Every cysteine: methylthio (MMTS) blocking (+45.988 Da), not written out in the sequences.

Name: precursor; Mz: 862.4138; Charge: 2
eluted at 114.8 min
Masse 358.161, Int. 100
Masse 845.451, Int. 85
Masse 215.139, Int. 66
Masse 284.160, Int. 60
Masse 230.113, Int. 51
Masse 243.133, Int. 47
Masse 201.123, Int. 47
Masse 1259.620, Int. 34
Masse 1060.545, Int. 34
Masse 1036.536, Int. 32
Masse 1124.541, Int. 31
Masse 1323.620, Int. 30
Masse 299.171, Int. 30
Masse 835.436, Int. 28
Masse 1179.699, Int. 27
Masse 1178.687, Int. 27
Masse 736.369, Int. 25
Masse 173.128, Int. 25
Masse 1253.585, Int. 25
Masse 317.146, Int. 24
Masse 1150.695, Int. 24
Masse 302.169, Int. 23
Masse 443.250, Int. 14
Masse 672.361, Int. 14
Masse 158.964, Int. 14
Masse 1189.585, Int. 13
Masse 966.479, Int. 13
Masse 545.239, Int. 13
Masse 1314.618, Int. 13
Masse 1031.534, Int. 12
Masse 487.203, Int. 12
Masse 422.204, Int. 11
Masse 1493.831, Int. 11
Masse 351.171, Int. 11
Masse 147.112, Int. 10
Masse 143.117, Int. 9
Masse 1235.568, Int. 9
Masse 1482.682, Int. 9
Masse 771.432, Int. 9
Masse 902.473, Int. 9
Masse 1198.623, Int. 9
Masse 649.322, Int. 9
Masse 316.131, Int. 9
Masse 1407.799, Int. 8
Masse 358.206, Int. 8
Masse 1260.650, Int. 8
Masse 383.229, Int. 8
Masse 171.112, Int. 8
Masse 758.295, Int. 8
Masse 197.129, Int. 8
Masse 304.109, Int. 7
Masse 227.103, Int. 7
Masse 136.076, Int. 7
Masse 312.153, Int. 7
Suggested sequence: IEDIEGTMVSNLAGM[Oxidation]K (prob. 0.99)
Mods: oxidation on M15 | Monoisotopic mass: 1722.8168 Da | Bond coverage: 11 of 15 | Protein match: Glucose-6-phosphate 1-epimerase (YMR099C, Q03161) | Position in protein: 164-179 | Protein's organism: Saccharomyces cerevisiae | Stretches of unproven order: I1-E2, G6-T7, N11-L12, G14-M15
Interpreted peaks: 147.112 y1 | 351.171 y3 | 422.204 y4 | 649.322 y6 | 736.369 y7 | 835.436 y8 | 966.479 y9 | 1124.541 y11 | 1253.585 y12 | 243.133 b2 | 358.161 b3 | 358.206 y4-64 | 771.432 y8-64 | 902.473 y9-64 | 1060.545 y11-64 | 1189.585 y12-64 | 1235.568 y12-18 | 215.139 a2 | 299.171 internal NLA | 487.203 internal EDIE

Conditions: Organism of origin: Saccharomyces cerevisiae. Sample conditions: material: whole cell lysate, affinity pulldown eluate; medium: YPD; time: mid-exponential phase. Protease for the digest: trypsin. Instrument used: Q Exactive.